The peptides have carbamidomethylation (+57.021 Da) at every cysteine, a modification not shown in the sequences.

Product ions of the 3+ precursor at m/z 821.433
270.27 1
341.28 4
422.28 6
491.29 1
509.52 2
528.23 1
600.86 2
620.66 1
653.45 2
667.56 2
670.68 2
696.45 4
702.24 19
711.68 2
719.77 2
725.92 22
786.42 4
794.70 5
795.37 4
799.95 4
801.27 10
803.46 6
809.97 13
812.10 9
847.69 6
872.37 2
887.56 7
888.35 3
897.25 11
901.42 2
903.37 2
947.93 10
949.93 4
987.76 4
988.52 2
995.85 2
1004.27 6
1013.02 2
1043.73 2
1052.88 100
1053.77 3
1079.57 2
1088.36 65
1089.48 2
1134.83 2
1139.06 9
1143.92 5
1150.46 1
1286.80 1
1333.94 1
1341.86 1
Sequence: WTAPLTVDETVYAQSLTDKPVK [probable]
Matched intensity: 62%; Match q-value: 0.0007; Protein: 5-methyltetrahydropteroyltriglutamate--homocysteine methyltransferase (metE, A6QE38); Measured neutral mass: 2461.277 Da; Residues whose order the peaks leave open: D8-Q14, S15-K22
Peak annotations:
ion	m/z
b_3-H2O	341.28
y_19^3	702.24
y_15^2	847.69
y_8	887.56
y_16^2	897.25
y_17^2	947.93
y_18^2	1004.27
y_19-H2O^2	1043.73
y_19^2	1052.88
y_20^2	1088.36
y_21^2	1139.06

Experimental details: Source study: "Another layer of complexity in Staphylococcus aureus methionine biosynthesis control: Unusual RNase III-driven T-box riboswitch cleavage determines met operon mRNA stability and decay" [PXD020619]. The sample originates from Staphylococcus aureus subsp. aureus str. Newman. Sample details: strain: Newman; material: cells; medium: chemically defined medium without methionine; treatment: methionine addition after methionine deprivation; dose: 10 mM methionine. Digestion enzyme: trypsin. Low-resolution MS/MS; allow 0.5 m/z on fragment masses.